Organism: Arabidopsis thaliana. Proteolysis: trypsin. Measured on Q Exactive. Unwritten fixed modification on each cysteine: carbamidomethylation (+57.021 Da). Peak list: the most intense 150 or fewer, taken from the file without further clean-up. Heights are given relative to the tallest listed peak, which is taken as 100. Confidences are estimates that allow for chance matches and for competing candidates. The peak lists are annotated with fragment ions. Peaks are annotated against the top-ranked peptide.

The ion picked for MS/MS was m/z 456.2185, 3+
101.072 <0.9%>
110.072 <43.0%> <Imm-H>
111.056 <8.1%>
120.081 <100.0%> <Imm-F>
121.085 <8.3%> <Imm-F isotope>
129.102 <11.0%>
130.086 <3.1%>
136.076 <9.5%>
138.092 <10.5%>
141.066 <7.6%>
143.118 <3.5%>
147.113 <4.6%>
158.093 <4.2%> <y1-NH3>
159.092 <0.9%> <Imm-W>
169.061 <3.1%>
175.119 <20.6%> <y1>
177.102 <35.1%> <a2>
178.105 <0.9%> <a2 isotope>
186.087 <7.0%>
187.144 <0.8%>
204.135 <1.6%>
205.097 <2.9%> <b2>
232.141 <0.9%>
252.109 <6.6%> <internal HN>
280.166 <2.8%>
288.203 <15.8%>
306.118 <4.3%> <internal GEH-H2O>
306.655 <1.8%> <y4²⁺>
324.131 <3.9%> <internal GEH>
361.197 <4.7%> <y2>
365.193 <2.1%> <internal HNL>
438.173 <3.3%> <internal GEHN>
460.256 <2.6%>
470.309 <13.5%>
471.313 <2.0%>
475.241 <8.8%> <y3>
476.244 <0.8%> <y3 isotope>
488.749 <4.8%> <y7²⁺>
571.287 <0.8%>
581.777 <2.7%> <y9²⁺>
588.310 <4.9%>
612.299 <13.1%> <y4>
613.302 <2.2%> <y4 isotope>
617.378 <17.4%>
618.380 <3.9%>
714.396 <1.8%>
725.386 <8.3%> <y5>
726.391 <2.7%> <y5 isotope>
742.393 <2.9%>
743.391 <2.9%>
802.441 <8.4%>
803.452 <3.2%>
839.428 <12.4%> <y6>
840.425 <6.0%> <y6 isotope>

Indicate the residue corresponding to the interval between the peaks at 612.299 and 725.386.
The separation is 113.087, consistent with leucine or isoleucine (L/I) at residue mass 113.084.

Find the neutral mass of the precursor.
By the relation M = (m/z − 1.00728) × 3, M is 1365.634 Da.

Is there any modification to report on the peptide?
Modifications to report: none.

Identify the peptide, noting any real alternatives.
GFGEHNLHNWR
Estimated probability: 99%